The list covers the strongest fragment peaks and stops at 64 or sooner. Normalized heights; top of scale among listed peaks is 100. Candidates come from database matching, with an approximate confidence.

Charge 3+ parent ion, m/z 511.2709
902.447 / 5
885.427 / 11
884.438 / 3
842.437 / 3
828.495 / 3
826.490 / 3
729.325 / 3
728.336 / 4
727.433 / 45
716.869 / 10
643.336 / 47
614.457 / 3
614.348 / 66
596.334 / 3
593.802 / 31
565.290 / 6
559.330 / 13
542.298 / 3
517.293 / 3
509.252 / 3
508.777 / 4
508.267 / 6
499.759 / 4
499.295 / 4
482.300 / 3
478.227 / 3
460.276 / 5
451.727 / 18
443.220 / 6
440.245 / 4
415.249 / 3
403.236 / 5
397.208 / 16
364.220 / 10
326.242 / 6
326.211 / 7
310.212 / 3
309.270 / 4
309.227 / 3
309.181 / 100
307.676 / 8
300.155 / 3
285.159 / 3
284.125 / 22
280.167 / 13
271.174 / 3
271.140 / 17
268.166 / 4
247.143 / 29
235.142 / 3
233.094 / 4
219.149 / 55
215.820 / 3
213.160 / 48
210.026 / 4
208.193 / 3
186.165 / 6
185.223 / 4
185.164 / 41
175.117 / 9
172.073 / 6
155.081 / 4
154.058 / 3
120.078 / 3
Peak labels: y1 +R (175.117); y4 +VRE (559.330); y4^2 (280.167); y7 +PMD (902.447); y7^2 (451.727); y8^2 +L (508.267); y9^2 +N (565.290); y10^2 +G (593.802); y11^2 +V (643.336); y12^2 +F (716.869); b2 +VF (247.143); b4 +VG (403.236); y4-NH3 (542.298); y7-H2O (884.438); y7-NH3 (885.427); y7-NH3^2 (443.220); y8-NH3^2 (499.759); a2 (219.149); VGN internal (271.140); PMDVRE internal (728.336); F immonium (120.078)
Peptide: VFVGNLPMDVRER
Match confidence: confident
Other possibilities: none found
Modifications: none
Formula: C67H110N20O19S
Monoisotopic mass: 1530.7977 Da
Explained intensity: 38%
Bonds covered: 8 of 12
From protein: RRM domain-containing protein (CHLRE_01g026450v5, A8HQ72)
Protein positions: 6-18
Observed mass: 1530.791 Da
Order not fixed by the main ion series: P7-D9, V10-E12

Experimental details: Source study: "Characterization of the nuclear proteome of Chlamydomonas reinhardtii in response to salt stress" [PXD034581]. The material is from Chlamydomonas reinhardtii. Protein digestion was performed with trypsin. Spectrometer: maXis.